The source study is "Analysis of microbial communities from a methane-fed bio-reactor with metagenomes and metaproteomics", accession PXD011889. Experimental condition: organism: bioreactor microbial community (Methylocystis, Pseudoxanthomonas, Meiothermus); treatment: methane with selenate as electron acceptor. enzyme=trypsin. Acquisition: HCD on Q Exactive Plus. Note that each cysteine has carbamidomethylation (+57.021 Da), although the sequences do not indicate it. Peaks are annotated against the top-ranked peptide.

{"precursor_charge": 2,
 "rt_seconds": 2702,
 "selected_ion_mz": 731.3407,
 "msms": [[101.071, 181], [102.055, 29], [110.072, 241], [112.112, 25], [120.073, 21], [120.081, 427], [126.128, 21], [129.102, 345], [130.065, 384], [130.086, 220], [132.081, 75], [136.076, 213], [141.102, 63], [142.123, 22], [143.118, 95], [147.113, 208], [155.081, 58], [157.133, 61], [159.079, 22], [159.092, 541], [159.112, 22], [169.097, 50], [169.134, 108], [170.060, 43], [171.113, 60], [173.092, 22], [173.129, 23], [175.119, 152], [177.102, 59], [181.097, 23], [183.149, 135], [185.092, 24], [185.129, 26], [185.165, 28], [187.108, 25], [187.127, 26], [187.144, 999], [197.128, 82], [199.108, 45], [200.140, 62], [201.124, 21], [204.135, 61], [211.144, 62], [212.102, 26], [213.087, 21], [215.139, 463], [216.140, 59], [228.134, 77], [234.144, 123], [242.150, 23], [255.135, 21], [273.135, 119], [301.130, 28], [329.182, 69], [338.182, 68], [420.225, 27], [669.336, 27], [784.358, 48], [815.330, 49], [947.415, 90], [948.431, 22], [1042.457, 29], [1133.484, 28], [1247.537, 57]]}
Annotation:
y1 +K: 147.113
y2 +S: 234.144
y3 +W: 420.225
y6 +D[Cation:Na]VQ: 784.358
y7 +Y: 947.415
y9 +NW: 1247.537
b2 +TL: 215.139
b3 +N: 329.182
b6 +WYD[Cation:Na]: 815.330
b8 +VQ: 1042.457
y1-H2O: 129.102
y1-NH3: 130.086
b2-H2O: 197.128
a2: 187.144
int LN-CO: 200.140
int LN: 228.134
int NW-CO: 273.135
int NW: 301.130
imm. Q: 101.071
imm. Y: 136.076
imm. W: 159.092
b2 isotope: 216.140
Best candidate: TLNWYDVQWSK with a sodium ion in place of a proton (+21.982 Da); the site is not settled, 90%